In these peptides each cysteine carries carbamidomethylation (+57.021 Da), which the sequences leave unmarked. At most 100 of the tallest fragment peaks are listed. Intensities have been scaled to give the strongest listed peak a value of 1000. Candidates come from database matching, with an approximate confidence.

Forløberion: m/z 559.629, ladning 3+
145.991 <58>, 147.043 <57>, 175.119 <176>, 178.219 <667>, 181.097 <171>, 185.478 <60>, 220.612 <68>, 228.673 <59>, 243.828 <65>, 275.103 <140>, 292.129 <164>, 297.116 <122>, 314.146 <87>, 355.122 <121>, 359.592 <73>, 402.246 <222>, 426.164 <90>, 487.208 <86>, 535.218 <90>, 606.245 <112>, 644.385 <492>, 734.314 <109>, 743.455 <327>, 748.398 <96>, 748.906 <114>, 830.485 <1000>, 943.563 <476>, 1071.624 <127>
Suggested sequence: YQENAQLSVK[+114.0429]QVR
Probability correct: 99%
Competing matches: -
Modifications: a diglycine remnant of ubiquitin on K10
Chemical formula: C71H117N23O24
Matched intensity: 69%
Cleavages seen: 9 of 12
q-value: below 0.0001
Protein's organism: Homo sapiens
Precursor neutral mass: 1675.865 Da
Peak annotations:
ion	m/z
y1	175.119
b2-NH3	275.103
b2	292.129
NAQ internal	314.146
y3	402.246
b4	535.218
b5	606.245
y4	644.385
b6	734.314
y5	743.455
y12-H2O 2+	748.398
y12-NH3 2+	748.906
y6	830.485
y7	943.563
y8	1071.624

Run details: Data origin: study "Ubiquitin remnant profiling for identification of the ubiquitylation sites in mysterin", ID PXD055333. The biological material was derived from Homo sapiens. Experimental condition: strain: HEK293T; material: cells; genotype: mysterin RING finger mutant (H4014N) overexpression; extract: K-ε-GG ubiquitin remnant peptide enrichment. The digesting enzyme was trypsin. MS/MS on Orbitrap Fusion Lumos, fragmentation by HCD.